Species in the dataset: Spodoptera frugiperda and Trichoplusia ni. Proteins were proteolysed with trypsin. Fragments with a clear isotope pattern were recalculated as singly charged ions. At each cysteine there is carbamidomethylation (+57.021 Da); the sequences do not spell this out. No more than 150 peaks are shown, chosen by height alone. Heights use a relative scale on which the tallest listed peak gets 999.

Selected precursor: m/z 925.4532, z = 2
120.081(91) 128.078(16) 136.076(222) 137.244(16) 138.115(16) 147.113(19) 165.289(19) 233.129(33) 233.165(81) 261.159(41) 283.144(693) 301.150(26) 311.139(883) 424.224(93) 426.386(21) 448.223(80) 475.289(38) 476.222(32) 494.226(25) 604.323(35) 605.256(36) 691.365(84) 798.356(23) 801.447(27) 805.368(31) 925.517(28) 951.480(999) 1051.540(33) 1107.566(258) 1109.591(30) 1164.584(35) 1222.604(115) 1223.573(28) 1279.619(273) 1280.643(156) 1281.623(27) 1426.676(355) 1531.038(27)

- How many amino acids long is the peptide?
  Peptide length = 16 residues.

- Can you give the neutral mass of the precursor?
  Multiplying (m/z − 1.00728) by 2 gives a neutral mass of 1848.892 Da.

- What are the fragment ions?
  y1 +K	147.113
y4 +QSL	475.289
y5 +E	604.323
y6 +S	691.365
y8 +PY	951.480
y10 +GV	1107.566
y11 +N(+0.98)	1222.604
y12 +G	1279.619
y13 +F	1426.676
b2 +YF	311.139
b3 +I	424.224
a2	283.144
int FI-CO	233.165
int FI	261.159
int PYSEQ	605.256
immonium F	120.081
immonium Y	136.076

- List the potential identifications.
  YFIFGN(+0.98)GVPYSEQSLK
How sure: 99%

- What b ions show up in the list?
  b2 and b3.

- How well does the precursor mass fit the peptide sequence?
  Since the calculated m/z is 925.4540, the error works out to -0.8 ppm.

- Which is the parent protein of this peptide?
  tRNA-specific adenosine deaminase 1 (LOC113500700, A0A7E5WAA1, Trichoplusia ni), residues 246 to 261 (shared; other genes: 1).

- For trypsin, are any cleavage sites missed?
  There are none.